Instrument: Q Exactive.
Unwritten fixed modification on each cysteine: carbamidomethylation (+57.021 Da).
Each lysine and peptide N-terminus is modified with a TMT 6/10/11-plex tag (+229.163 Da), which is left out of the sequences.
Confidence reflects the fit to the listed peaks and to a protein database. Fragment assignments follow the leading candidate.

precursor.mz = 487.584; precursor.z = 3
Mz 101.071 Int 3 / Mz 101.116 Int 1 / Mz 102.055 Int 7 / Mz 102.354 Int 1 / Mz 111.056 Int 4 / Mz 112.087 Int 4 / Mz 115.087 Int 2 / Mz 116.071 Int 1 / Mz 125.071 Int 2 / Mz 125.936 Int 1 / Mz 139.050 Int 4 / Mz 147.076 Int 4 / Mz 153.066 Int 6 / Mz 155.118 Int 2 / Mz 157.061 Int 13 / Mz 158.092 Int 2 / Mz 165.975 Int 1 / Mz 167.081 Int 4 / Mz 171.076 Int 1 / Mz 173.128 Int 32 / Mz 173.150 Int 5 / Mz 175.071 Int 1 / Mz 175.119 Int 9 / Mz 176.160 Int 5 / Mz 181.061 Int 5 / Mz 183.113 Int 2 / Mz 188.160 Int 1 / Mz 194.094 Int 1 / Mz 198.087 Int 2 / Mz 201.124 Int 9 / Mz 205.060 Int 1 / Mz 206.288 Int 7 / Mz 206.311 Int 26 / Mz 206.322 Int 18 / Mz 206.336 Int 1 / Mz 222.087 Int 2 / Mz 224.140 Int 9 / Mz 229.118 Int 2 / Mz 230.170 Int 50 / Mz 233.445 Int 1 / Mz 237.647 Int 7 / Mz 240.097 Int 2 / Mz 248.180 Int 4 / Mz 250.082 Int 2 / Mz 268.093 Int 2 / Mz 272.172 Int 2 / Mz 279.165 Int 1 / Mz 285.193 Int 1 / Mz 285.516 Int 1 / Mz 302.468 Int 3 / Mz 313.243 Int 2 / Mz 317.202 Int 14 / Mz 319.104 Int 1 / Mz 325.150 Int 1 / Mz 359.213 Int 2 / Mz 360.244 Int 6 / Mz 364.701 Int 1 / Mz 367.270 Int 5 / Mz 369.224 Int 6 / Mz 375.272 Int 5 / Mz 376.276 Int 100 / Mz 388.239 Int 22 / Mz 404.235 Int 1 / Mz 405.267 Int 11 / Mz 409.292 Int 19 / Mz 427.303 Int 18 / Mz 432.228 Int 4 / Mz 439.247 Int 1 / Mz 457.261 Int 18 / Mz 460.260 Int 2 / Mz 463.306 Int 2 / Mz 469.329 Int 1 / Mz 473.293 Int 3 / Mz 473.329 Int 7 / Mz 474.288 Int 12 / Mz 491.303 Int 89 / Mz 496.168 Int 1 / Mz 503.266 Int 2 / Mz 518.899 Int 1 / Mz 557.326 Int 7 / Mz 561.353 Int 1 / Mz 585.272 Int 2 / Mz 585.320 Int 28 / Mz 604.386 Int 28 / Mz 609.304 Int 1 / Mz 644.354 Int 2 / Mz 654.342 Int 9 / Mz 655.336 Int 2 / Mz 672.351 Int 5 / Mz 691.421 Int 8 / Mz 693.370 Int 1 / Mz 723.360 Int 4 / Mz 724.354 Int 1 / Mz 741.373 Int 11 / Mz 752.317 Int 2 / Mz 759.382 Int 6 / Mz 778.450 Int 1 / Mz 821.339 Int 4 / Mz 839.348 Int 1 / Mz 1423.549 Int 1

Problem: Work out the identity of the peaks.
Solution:
imm Q	101.071
int. SS-CO	147.076
int. SS-H2O	157.061
int. SL-CO	173.128
int. SS	175.071
int. SL-H2O	183.113
int. SL	201.124
int. LD	229.118
intact tag	230.170
b1	317.202
a2	360.244
y1	376.276
b2	388.239
b3-H3PO4	457.261
y2-H2O	473.293
y2	491.303
b4-H3PO4	585.320
y3	604.386
b5-H3PO4	672.351
y4	691.421
b5-H2O	752.317
b6-H3PO4	759.382
y5	778.450
b6-H2O	839.348

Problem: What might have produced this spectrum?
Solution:
#1 SAS(+79.97)QSSLDK	0.98